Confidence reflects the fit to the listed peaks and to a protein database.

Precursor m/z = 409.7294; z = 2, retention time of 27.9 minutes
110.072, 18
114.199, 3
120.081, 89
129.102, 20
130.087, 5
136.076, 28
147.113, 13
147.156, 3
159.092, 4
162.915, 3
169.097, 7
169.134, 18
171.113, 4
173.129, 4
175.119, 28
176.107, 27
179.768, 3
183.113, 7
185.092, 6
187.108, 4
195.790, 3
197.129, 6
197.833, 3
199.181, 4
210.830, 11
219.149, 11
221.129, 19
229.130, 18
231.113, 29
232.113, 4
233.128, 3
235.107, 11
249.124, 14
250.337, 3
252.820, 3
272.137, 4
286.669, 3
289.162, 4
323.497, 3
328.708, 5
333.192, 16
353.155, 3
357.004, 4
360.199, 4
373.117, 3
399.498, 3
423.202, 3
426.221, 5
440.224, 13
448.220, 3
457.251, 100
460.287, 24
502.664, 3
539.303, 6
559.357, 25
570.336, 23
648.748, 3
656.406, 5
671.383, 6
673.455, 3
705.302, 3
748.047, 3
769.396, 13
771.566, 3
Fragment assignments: 175.119 y1, 289.162 y2, 360.199 y3, 457.251 y4, 229.130 y4++, 570.336 y5, 671.383 y6, 249.124 b2, 272.137 y2-NH3, 440.224 y4-NH3, 231.113 b2-H2O, 221.129 a2, 169.097 int(PA), 120.081 imm F
Best candidate: FTIPANR - 99%
PTMs: none | Monoisotopic mass: 817.4446 Da | Share of listed intensity explained: 49% | Cleavages seen: 6 of 6 | Source protein: Complement C3 (C3, P01024) | Species: Homo sapiens | Cleavage: one end was not made by the enzyme

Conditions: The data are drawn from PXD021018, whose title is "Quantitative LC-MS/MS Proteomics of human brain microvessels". Sample source (organism): Homo sapiens. Recorded for this sample: material: brain microvessels; extract: tryptic peptides (FASP). The proteins had been digested by trypsin. Which instrument and fragmentation? Q Exactive HF and HCD.